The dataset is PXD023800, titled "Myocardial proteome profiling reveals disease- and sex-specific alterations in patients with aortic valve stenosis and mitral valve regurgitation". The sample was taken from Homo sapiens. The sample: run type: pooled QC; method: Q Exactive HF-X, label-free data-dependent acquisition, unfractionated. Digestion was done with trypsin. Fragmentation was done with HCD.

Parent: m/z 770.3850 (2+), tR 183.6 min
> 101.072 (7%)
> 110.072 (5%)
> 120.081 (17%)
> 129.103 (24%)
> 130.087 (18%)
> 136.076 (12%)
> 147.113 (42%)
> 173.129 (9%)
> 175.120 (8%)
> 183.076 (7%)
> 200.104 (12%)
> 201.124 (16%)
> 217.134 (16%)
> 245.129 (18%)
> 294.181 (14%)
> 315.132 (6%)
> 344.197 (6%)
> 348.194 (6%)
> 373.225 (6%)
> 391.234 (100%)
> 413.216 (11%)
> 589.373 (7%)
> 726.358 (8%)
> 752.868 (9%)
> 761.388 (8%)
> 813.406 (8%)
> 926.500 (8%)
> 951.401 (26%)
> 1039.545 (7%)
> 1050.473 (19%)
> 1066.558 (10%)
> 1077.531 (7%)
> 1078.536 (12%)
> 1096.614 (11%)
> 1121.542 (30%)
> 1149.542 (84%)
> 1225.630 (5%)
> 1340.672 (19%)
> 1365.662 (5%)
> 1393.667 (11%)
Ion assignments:
101.072 → imm. Q
120.081 → imm. F
129.103 → y1-H2O
130.087 → y1-NH3
147.113 → y1
173.129 → int. LS-CO
183.076 → b2-NH3
200.104 → b2
201.124 → int. LS
217.134 → int. PF-CO
245.129 → int. PF
294.181 → y2
315.132 → b3
344.197 → int. VPF
373.225 → y3-H2O
391.234 → y3
589.373 → y5
726.358 → y13-NH3 2+
761.388 → p-H2O 2+
813.406 → y7
926.500 → y8
951.401 → b9
1050.473 → b10
1096.614 → y10
1121.542 → a11
1149.542 → b11
1340.672 → y12
1365.662 → a13
1393.667 → b13
Assignment: AQDEGLLSDVVPFK plus a sodium ion in place of a proton (+21.982 Da), site not determined
Match probability: 90%
Source protein: Trifunctional enzyme subunit beta, mitochondrial (HADHB, P55084); Neutral mass: 1538.755 Da